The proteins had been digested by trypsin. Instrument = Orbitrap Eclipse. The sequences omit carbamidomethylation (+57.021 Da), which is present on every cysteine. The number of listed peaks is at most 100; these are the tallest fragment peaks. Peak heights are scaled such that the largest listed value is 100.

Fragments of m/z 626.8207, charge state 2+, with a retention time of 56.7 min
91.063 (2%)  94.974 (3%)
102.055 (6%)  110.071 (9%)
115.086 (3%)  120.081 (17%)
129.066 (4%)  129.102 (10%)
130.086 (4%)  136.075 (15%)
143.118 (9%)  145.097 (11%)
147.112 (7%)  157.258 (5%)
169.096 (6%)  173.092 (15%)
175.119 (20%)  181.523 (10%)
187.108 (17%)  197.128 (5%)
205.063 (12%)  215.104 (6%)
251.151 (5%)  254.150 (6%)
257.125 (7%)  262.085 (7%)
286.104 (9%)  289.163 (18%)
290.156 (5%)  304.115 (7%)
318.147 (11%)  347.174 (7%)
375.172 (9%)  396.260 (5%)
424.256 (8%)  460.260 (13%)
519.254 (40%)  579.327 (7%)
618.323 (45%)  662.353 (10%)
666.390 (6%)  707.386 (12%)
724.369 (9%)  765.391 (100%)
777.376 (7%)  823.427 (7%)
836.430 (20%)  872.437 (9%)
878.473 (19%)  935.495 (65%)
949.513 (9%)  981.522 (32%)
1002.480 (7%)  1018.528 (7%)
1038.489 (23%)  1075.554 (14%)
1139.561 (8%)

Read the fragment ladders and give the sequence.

The precursor has m/z 626.8207 and charge 2+, which gives a neutral mass of 1251.627 Da.

y series from the C-terminal end, starting value H2O + H+ (19.018):
y1 175.119: +156.101 = R
y2 289.163: +114.044 = N
y4 519.254: +230.091 = possibly E + T, or M + V
y5 618.323: +99.069 = V
y6 765.391: +147.068 = F
y7 878.473: +113.082 = L/I
y8 935.495: +57.022 = G
y10 1139.561: +204.066 = possibly G + M(+15.99)
The gap from the last y ion to the whole peptide (MH+) is 113.07, which corresponds to L/I

b ions, from the N-terminus, starting at a proton (1.007):
b? 318.147: +317.140 = possibly M + W
b? 375.172: +57.025 = G

The steps fix L[gap 204.066]GLFV[gap 230.091]NR, where a mass stands for residues that they leave open. I and L are not distinguished.

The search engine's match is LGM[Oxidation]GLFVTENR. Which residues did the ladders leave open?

- GM[Oxidation]: calculated 204.057, observed 204.066
- TE: calculated 230.090, observed 230.091
Total: 1251.628 Da calculated, 1251.627 Da from the precursor.

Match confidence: 99%
Assigned peaks: 102.06 = Imm-E, 120.08 = Imm-F, 143.12 = a2, 175.12 = y1, 205.06 = internal GM[Oxidation], 254.15 = b3-64, 262.09 = internal GM[Oxidation]G, 289.16 = y2, 290.16 = a3, 318.15 = b3, 347.17 = a4, 375.17 = b4, 424.26 = b5-64, 519.25 = y4, 618.32 = y5, 765.39 = y6, 878.47 = y7, 935.50 = y8, 1018.53 = y9-64, 1075.55 = y10-64, 1139.56 = y10